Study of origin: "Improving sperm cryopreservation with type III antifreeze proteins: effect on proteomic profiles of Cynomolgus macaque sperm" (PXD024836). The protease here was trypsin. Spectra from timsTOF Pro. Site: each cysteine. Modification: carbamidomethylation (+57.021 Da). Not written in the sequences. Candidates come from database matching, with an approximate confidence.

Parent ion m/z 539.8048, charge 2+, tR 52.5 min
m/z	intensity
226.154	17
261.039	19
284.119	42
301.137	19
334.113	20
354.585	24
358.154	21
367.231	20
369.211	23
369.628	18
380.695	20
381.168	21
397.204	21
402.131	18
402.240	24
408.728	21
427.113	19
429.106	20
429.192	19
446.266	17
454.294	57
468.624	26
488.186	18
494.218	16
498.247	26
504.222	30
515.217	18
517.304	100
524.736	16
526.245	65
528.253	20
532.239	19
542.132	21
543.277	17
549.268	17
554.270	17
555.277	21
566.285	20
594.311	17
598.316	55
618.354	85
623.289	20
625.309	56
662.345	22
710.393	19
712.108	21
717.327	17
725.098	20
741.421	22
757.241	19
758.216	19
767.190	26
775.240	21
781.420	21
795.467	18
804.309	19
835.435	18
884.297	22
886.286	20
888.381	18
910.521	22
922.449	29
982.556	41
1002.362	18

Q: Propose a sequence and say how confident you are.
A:
* PADLEVPIPK: confident

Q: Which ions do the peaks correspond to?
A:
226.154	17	y2-H2O
261.039	19	?
284.119	42	b3
301.137	19	?
334.113	20	?
354.585	24	?
358.154	21	?
367.231	20	?
369.211	23	a4
369.628	18	?
380.695	20	?
381.168	21	?
397.204	21	b4
402.131	18	?
402.240	24	?
408.728	21	?
427.113	19	?
429.106	20	?
429.192	19	?
446.266	17	?
454.294	57	y4
468.624	26	?
488.186	18	?
494.218	16	?
498.247	26	a5
504.222	30	?
515.217	18	?
517.304	100	?
524.736	16	?
526.245	65	b5
528.253	20	?
532.239	19	?
542.132	21	?
543.277	17	?
549.268	17	?
554.270	17	?
555.277	21	?
566.285	20	?
594.311	17	?
598.316	55	?
618.354	85	?
623.289	20	?
625.309	56	b6
662.345	22	?
710.393	19	?
712.108	21	?
717.327	17	?
725.098	20	?
741.421	22	?
757.241	19	?
758.216	19	?
767.190	26	?
775.240	21	?
781.420	21	?
795.467	18	?
804.309	19	?
835.435	18	b8
884.297	22	?
886.286	20	?
888.381	18	?
910.521	22	y8
922.449	29	?
982.556	41	?
1002.362	18	?

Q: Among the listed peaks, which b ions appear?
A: b3, b4, b5, b6 and b8.

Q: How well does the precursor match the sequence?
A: -11.1 ppm, based on a calculated m/z of 539.8108.

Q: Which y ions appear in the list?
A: y4 and y8.

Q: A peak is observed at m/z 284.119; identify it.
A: Ion b3 is the peak at m/z 284.119: the first 3 residues (PAD), charge 1+.